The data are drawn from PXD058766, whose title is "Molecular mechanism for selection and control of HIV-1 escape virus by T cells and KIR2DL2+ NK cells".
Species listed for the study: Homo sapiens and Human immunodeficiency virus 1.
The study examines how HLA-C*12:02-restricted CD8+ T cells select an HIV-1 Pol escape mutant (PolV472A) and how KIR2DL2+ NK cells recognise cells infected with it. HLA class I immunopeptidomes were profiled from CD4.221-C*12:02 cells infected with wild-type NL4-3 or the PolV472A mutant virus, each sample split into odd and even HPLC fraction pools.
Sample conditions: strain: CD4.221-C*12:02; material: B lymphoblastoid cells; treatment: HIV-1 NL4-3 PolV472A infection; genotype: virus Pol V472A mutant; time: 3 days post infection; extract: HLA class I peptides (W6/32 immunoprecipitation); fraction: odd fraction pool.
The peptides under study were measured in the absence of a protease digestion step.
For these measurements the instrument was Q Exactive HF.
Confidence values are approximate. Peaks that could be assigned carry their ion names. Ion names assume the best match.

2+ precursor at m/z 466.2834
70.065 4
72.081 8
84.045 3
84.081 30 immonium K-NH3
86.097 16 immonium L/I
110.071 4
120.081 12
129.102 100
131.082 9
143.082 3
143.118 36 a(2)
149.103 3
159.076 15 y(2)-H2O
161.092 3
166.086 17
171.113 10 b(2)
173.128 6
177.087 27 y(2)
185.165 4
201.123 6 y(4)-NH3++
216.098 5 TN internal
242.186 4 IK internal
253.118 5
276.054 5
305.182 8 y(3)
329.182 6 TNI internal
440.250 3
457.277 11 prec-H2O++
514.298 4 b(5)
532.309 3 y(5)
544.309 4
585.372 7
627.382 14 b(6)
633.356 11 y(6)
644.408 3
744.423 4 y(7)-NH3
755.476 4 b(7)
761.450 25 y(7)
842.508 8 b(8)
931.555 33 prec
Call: GIKTNIKSA (secure)
Chemical formula: C40H74N12O13 | Precursor error: +2.6 ppm | Matched intensity: 58% | Backbone bonds with an ion: 7 of 8 | Source protein: Mediator of RNA polymerase II transcription subunit 8 (MED8, Q96G25) | Residues: 253-261 | Measured neutral mass: 930.552 Da